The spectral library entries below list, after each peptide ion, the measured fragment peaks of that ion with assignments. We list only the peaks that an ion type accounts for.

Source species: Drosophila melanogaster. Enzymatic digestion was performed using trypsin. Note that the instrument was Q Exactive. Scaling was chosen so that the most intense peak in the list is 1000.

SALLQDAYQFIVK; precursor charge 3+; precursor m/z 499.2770
[
(101.070,98) (imm Q)
(120.081,213) (imm F)
(129.102,151) (y1-H2O)
(130.086,215) (y1-NH3)
(136.076,1000) (imm Y)
(147.113,271) (y1)
(159.076,276) (b2)
(213.161,51) (int(IV))
(233.165,77) (int(FI-CO))
(246.181,253) (y2)
(261.161,434) (int(FI))
(272.160,638) (b3)
(292.129,95) (int(YQ))
(357.175,63) (int(LQD))
(359.265,82) (y3)
(385.244,233) (b4)
(506.333,131) (y4)
(634.387,141) (y5)
(797.453,369) (y6)
]
Assignment confidence: 99%

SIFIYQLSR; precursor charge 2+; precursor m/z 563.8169
[
(101.071,14) (imm Q)
(120.081,778) (imm F)
(136.076,169) (imm Y)
(173.128,1000) (a2)
(175.119,97) (y1)
(201.123,352) (b2)
(233.164,566) (int(IF-CO))
(261.159,170) (int(IF))
(262.151,29) (y2)
(292.128,33) (int(YQ))
(348.191,229) (b3)
(358.209,19) (y3-NH3)
(375.234,53) (y3)
(485.283,27) (y4-H2O)
(503.295,173) (y4)
(666.358,906) (y5)
(779.442,334) (y6)
(926.508,831) (y7)
]
Assignment confidence: 99%